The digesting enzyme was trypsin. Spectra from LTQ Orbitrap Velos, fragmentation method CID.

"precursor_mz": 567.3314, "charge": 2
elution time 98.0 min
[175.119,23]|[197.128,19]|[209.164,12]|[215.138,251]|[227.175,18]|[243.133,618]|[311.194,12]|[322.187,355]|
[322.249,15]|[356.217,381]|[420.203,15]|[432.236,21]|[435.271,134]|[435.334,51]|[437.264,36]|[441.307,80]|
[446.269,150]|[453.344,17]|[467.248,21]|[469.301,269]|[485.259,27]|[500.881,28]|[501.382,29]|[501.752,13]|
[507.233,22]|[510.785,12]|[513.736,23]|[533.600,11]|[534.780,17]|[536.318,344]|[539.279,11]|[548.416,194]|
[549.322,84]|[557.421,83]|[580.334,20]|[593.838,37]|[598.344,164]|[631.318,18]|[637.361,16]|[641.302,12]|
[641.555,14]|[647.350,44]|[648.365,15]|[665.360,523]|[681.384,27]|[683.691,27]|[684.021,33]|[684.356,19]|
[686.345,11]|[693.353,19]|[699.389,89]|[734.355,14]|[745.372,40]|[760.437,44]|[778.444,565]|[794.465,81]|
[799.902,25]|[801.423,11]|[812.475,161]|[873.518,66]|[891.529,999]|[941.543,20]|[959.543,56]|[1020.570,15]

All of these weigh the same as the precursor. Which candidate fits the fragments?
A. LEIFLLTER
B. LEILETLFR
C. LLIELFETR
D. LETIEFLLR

Answer: B, LEILETLFR. Matches (b and y ions) = 9 for A, 17 for B, 7 for C and 7 for D.

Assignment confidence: 0.99
Matched peaks:
- 175.119: y1+
- 215.138: a2+
- 227.175: int(IL)
- 243.133: b2+
- 322.187: y2+
- 356.217: b3+
- 435.271: y3+
- 437.264: y7-H2O++
- 441.307: a4+
- 446.269: y7++
- 469.301: b4+
- 485.259: int(EILE)
- 510.785: y8++
- 536.318: y4+
- 580.334: b5-H2O+
- 598.344: b5+
- 647.350: y5-H2O+
- 665.360: y5+
- 681.384: b6-H2O+
- 699.389: b6+
- 760.437: y6-H2O+
- 778.444: y6+
- 794.465: b7-H2O+
- 812.475: b7+
- 873.518: y7-H2O+
- 891.529: y7+
- 959.543: b8+
- 1020.570: y8+